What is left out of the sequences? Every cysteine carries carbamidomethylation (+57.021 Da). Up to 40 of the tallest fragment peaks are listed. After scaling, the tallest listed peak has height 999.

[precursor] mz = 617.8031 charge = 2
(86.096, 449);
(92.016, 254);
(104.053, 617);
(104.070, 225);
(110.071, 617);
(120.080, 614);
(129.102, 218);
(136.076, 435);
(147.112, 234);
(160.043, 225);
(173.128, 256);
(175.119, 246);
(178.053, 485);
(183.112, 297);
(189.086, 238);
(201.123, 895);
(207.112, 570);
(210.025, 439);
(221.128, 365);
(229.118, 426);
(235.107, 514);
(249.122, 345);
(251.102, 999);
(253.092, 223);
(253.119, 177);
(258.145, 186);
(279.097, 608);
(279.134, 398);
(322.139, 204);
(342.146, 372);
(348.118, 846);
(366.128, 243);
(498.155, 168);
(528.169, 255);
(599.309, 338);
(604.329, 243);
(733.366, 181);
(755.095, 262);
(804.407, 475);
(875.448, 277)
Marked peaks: y1 (147.112); y5 (604.329); y6 (733.366); y7 (804.407); y8 (875.448); b2 (229.118); y1-H2O (129.102); y2-NH3 (258.145); b3-H2O (342.146); a2 (201.123); immonium L/I (86.096); immonium M (104.053)
Candidate: EVMAAESELQK
Confidence: very high
Chemical formula: C51H87N13O20S; Theoretical neutral mass: 1233.5911 Da; Precursor mass error: +0.4 ppm; Explained intensity: 30%; Cleavages seen: 6 of 10; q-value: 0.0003; Protein match: Protein DPCD (Dpcd, Q8BPA8); Location: 175-185; Organism: Mus musculus

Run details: The biological material was derived from Mus musculus. Sample conditions: strain: C57BL/6J; material: testis; time: 8 weeks of age; extract: calmodulin immunoprecipitation eluate. The digestion used trypsin. Acquisition instrument: Q Exactive HF. Processing: isotope clusters collapsed and converted to charge 1; other peaks left as measured.